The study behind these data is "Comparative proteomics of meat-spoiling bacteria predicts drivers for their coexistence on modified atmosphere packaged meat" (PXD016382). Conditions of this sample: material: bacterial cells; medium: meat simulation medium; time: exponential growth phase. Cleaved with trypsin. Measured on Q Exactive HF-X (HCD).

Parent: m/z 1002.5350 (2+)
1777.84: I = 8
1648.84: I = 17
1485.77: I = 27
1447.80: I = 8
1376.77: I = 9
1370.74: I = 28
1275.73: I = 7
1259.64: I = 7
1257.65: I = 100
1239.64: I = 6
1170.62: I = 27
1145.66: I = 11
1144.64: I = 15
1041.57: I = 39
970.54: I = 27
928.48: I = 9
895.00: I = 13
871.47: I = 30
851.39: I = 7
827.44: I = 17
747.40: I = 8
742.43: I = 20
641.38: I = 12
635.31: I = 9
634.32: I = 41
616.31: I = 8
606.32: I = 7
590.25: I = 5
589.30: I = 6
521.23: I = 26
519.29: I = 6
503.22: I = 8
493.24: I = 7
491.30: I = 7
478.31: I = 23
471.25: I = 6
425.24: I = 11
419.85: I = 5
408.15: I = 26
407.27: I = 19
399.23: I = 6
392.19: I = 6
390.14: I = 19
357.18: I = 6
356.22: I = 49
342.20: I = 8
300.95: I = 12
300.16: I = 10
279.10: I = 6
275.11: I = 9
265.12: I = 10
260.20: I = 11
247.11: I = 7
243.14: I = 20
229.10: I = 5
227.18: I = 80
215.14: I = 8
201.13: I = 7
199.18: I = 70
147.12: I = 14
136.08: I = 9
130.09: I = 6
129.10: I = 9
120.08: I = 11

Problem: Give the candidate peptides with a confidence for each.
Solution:
#1 LLEYDISEAVETYAFIK [0.90]

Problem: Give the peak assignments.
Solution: y1 147.12 | y2 260.20 | y3 407.27 | y4 478.31 | y5 641.38 | y6 742.43 | y7 871.47 | y8 970.54 | y9 1041.57 | y10 1170.62 | y11 1257.65 | y12 1370.74 | y13 1485.77 | y14 1648.84 | b2 227.18 | b3 356.22 | b4 519.29 | b5 634.32 | b6 747.40 | y1-H2O 129.10 | y1-NH3 130.09 | y11-H2O 1239.64 | b5-H2O 616.31 | a2 199.18 | a4 491.30 | a5 606.32 | IS internal 201.13 | LE-CO internal 215.14 | LE internal 243.14 | TY-H2O internal 247.11 | TY internal 265.12 | YD internal 279.10 | EAV internal 300.16 | EYD-H2O internal 390.14 | YDI internal 392.19 | EYD internal 408.15 | VETY internal 493.24 | LEYD internal 521.23 | imm. F 120.08 | imm. Y 136.08

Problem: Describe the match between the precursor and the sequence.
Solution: Against the calculated m/z of 1002.5142, the error is +20.7 ppm.

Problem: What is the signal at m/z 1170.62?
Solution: The annotation at m/z 1170.62 is y10, which stands for the last 10 residues (EAVETYAFIK), charge 1+.

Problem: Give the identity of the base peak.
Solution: The signal at m/z 1257.65 corresponds to y11, namely the last 11 residues (SEAVETYAFIK), charge 1+.